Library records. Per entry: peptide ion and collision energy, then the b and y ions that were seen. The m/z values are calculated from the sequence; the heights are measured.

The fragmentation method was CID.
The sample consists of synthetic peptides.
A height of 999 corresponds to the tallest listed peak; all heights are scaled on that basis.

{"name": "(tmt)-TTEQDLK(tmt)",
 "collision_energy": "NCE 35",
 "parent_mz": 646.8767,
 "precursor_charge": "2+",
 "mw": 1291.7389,
 "peaks": {"331.218": [80, "b1"], "376.276": [180, "y1"], "432.266": [60, "b2"], "489.360": [999, "y2"], "561.308": [190, "b3"], "604.387": [120, "y3"], "689.367": [60, "b4"], "732.445": [160, "y4"], "804.394": [949, "b5"], "861.488": [70, "y5"], "917.478": [80, "b6"], "962.536": [150, "y6"]}}

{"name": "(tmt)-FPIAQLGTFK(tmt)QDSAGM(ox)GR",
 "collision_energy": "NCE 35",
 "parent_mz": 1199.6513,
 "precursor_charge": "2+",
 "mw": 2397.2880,
 "peaks": {"377.239": [100, "b1"], "507.234": [10, "y5"], "587.375": [130, "b3"], "594.266": [330, "y6"], "658.413": [50, "b4"], "709.293": [30, "y7"], "721.867": [20, "y11 2+"], "786.471": [170, "b5"], "806.919": [20, "y13 2+"], "837.352": [30, "y8"], "899.555": [180, "b6"], "903.022": [30, "b12 2+"], "906.467": [10, "y15 2+"], "946.538": [20, "b13 2+"], "956.577": [50, "b7"], "982.056": [50, "b14 2+"], "1010.567": [30, "b15 2+"], "1011.536": [569, "y17 2+"], "1057.624": [100, "b8"], "1084.085": [30, "b16 2+"], "1112.595": [100, "b17 2+"], "1204.693": [30, "b9"], "1341.678": [50, "y10"], "1442.726": [50, "y11"], "1499.747": [200, "y12"], "1561.951": [70, "b10"], "1612.831": [80, "y13"], "1690.009": [90, "b11"], "1740.890": [30, "y14"], "1805.036": [999, "b12"], "1811.927": [50, "y15"], "1963.105": [20, "b14"]}}

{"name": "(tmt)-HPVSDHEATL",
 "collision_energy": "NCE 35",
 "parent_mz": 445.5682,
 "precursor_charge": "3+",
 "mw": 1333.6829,
 "peaks": {"132.102": [25, "y1"], "233.150": [190, "y2"], "282.179": [152, "b3 2+"], "304.187": [38, "y3"], "325.695": [13, "b4 2+"], "343.161": [51, "y6 2+"], "367.229": [594, "b1"], "383.208": [76, "b5 2+"], "386.677": [164, "y7 2+"], "433.229": [443, "y4"], "436.211": [632, "y8 2+"], "451.738": [89, "b6 2+"], "464.282": [101, "b2"], "484.738": [430, "y9 2+"], "516.259": [379, "b7 2+"], "551.778": [999, "b8 2+"], "563.350": [25, "b3"], "570.288": [38, "y5"], "602.301": [632, "b9 2+"], "685.315": [13, "y6"], "765.409": [25, "b5"], "772.347": [202, "y7"]}}

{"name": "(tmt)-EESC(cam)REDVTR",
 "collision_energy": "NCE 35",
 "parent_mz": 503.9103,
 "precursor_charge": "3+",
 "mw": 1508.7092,
 "peaks": {"175.119": [90, "y1"], "276.167": [40, "y2"], "359.213": [70, "b1"], "375.235": [370, "y3"], "388.206": [20, "y6 2+"], "446.213": [100, "b5 2+"], "468.222": [80, "y7 2+"], "488.255": [300, "b2"], "490.262": [140, "y4"], "510.735": [30, "b6 2+"], "511.738": [160, "y8 2+"], "568.248": [999, "b7 2+"], "575.287": [120, "b3"], "576.259": [130, "y9 2+"], "617.782": [220, "b8 2+"], "619.305": [170, "y5"], "668.306": [250, "b9 2+"], "735.318": [50, "b4"]}}

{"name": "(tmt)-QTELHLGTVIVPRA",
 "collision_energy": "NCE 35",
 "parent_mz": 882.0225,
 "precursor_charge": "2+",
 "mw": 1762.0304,
 "peaks": {"343.209": [191, "y3"], "358.229": [382, "b1"], "442.277": [176, "y4"], "459.276": [73, "b2"], "463.295": [15, "y9 2+"], "504.787": [44, "b7 2+"], "531.825": [44, "y10 2+"], "555.361": [235, "y5"], "588.319": [632, "b3"], "604.845": [220, "b9 2+"], "652.888": [264, "y12 2+"], "654.430": [176, "y6"], "661.388": [206, "b10 2+"], "701.403": [529, "b4"], "703.412": [73, "y13 2+"], "710.922": [191, "b11 2+"], "755.477": [103, "y7"], "759.448": [367, "b12 2+"], "812.499": [793, "y8"], "837.499": [838, "b13 2+"], "838.462": [999, "b5"], "925.583": [500, "y9"], "951.546": [279, "b6"], "1008.568": [88, "b7"], "1062.642": [617, "y10"], "1109.615": [73, "b8"], "1175.726": [353, "y11"], "1208.684": [118, "b9"], "1304.769": [176, "y12"], "1321.768": [264, "b10"], "1405.816": [309, "y13"], "1420.836": [206, "b11"], "1517.889": [29, "b12"]}}

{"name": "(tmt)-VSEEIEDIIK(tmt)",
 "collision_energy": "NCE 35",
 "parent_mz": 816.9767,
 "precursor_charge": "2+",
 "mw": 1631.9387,
 "peaks": {"329.239": [210, "b1"], "376.276": [669, "y1"], "416.271": [110, "b2"], "489.360": [300, "y2"], "544.824": [280, "y7 2+"], "545.313": [220, "b3"], "602.444": [909, "y3"], "609.345": [190, "y8 2+"], "652.861": [40, "y9 2+"], "674.356": [390, "b4"], "717.471": [290, "y4"], "787.440": [330, "b5"], "846.513": [240, "y5"], "916.482": [220, "b6"], "959.597": [260, "y6"], "1031.509": [999, "b7"], "1088.640": [180, "y7"], "1144.594": [360, "b8"], "1217.683": [80, "y8"], "1257.678": [430, "b9"], "1304.715": [370, "y9"]}}

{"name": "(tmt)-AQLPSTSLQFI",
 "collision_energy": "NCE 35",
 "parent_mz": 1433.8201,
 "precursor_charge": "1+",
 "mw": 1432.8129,
 "peaks": {"429.266": [160, "b2"], "542.350": [400, "b3"], "639.403": [30, "b4"], "708.393": [20, "y6"], "726.435": [100, "b5"], "827.482": [190, "b6"], "892.477": [260, "y8"], "914.514": [270, "b7"], "1005.562": [70, "y9"], "1027.599": [360, "b8"], "1133.620": [30, "y10"], "1155.657": [999, "b9"], "1302.725": [829, "b10"]}}

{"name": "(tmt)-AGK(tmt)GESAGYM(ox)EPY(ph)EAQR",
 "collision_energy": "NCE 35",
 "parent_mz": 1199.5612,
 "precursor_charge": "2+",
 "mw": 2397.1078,
 "peaks": {"374.215": [10, "y3"], "715.487": [30, "b3"], "746.287": [10, "y5"], "772.508": [20, "b4"], "843.340": [140, "y6"], "901.551": [100, "b5"], "988.583": [30, "b6"], "1049.461": [40, "y16 2+"], "1059.620": [40, "b7"], "1116.641": [20, "b8"], "1119.418": [999, "y8"], "1279.705": [30, "b9"], "1339.502": [20, "y10"], "1410.540": [10, "y11"], "1426.740": [20, "b10"], "1497.572": [40, "y12"], "1555.783": [80, "b11"], "1683.636": [10, "y14"]}}

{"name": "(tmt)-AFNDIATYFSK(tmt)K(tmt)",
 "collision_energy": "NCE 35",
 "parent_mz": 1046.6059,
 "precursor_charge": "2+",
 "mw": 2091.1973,
 "peaks": {"301.207": [20, "b1"], "376.276": [80, "y1"], "448.276": [70, "b2"], "562.319": [90, "b3"], "616.376": [20, "y6 2+"], "651.895": [40, "y7 2+"], "677.346": [999, "b4"], "708.437": [350, "y8 2+"], "733.534": [100, "y2"], "765.950": [40, "y9 2+"], "790.430": [310, "b5"], "820.566": [230, "y3"], "822.972": [40, "y10 2+"], "858.972": [110, "b11 2+"], "861.467": [250, "b6"], "896.506": [150, "y11 2+"], "962.514": [130, "b7"], "967.634": [519, "y4"], "1125.578": [80, "b8"], "1130.697": [300, "y5"], "1231.745": [280, "y6"], "1272.646": [140, "b9"], "1302.782": [460, "y7"], "1359.678": [50, "b10"], "1415.866": [729, "y8"], "1530.893": [90, "y9"], "1644.936": [90, "y10"], "1716.936": [70, "b11"], "1792.005": [100, "y11"]}}

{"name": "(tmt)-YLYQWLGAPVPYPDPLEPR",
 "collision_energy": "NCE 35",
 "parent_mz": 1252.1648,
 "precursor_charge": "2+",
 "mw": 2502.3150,
 "peaks": {"393.234": [40, "b1"], "506.318": [40, "b2"], "611.351": [999, "y5"], "669.381": [100, "b3"], "704.367": [10, "y13 2+"], "797.440": [170, "b4"], "823.431": [110, "y7"], "983.519": [230, "b5"], "986.494": [20, "y8"], "1083.547": [360, "y9"], "1096.603": [440, "b6"], "1153.624": [230, "b7"], "1224.661": [819, "b8"], "1279.668": [410, "y11"], "1321.714": [30, "b9"], "1350.705": [110, "y12"], "1407.727": [330, "y13"], "1420.783": [400, "b10"], "1520.811": [160, "y14"], "1680.899": [180, "b12"], "1706.890": [90, "y15"], "1834.949": [50, "y16"], "1892.978": [609, "b14"], "1998.012": [70, "y17"]}}

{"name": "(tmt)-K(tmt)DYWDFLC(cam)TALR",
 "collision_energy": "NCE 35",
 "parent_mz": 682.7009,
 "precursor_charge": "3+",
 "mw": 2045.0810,
 "peaks": {"230.648": [40, "y4 2+"], "294.218": [40, "b1 2+"], "351.731": [889, "b2 2+"], "359.240": [20, "y3"], "433.263": [120, "b3 2+"], "460.288": [40, "y4"], "526.302": [90, "b4 2+"], "583.816": [999, "b5 2+"], "587.428": [10, "b1"], "620.318": [130, "y5"], "657.350": [280, "b6 2+"], "702.455": [30, "b2"], "713.892": [200, "b7 2+"], "733.403": [80, "y6"], "793.908": [70, "b8 2+"], "844.431": [70, "b9 2+"], "865.518": [30, "b3"], "880.471": [699, "y7"], "936.492": [90, "b11 2+"], "995.498": [110, "y8"], "1166.625": [10, "b5"], "1181.577": [70, "y9"], "1344.641": [200, "y10"], "1426.777": [10, "b7"], "1459.667": [20, "y11"]}}

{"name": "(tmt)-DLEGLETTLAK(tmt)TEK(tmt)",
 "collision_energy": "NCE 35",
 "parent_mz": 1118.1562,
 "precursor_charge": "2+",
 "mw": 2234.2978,
 "peaks": {"345.197": [100, "b1"], "376.276": [120, "y1"], "458.281": [80, "b2"], "505.318": [50, "y2"], "587.324": [230, "b3"], "606.366": [220, "y3"], "624.900": [30, "y7 2+"], "644.345": [170, "b4"], "675.424": [80, "y8 2+"], "739.945": [40, "y9 2+"], "757.429": [200, "b5"], "796.487": [20, "y10 2+"], "815.477": [80, "b11 2+"], "824.998": [370, "y11 2+"], "866.001": [30, "b12 2+"], "886.472": [360, "b6"], "889.519": [90, "y12 2+"], "930.522": [150, "b13 2+"], "946.061": [999, "y13 2+"], "963.624": [310, "y4"], "987.520": [130, "b7"], "1034.661": [380, "y5"], "1088.567": [90, "b8"], "1147.745": [210, "y6"], "1201.651": [100, "b9"], "1248.793": [200, "y7"], "1272.688": [180, "b10"], "1349.840": [350, "y8"], "1478.883": [260, "y9"], "1591.967": [60, "y10"], "1629.946": [160, "b11"], "1648.989": [350, "y11"], "1730.994": [40, "b12"], "1778.031": [80, "y12"], "1860.037": [140, "b13"], "1891.115": [90, "y13"]}}

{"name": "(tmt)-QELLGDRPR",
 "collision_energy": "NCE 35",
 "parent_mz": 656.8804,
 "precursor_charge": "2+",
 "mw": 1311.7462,
 "peaks": {"272.172": [180, "y2"], "358.229": [50, "b1"], "428.273": [589, "y3"], "487.271": [150, "b2"], "521.298": [50, "b7 2+"], "543.300": [40, "y4"], "569.825": [140, "b8 2+"], "600.355": [120, "b3"], "713.440": [110, "b4"], "770.461": [50, "b5"], "826.489": [80, "y7"], "885.488": [999, "b6"], "955.532": [30, "y8"], "1041.589": [110, "b7"], "1138.642": [40, "b8"]}}

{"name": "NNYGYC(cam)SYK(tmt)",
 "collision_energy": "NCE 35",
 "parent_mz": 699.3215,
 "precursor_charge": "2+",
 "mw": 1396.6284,
 "peaks": {"229.093": [120, "b2"], "376.276": [619, "y1"], "392.156": [350, "b3"], "393.704": [20, "y4 2+"], "449.178": [110, "b4"], "475.236": [30, "y5 2+"], "539.339": [410, "y2"], "585.279": [859, "y7 2+"], "612.241": [240, "b5"], "626.371": [619, "y3"], "642.300": [160, "y8 2+"], "772.272": [80, "b6"], "786.402": [989, "y4"], "859.304": [50, "b7"], "949.465": [280, "y5"], "1006.487": [999, "y6"], "1022.367": [70, "b8"], "1169.550": [210, "y7"]}}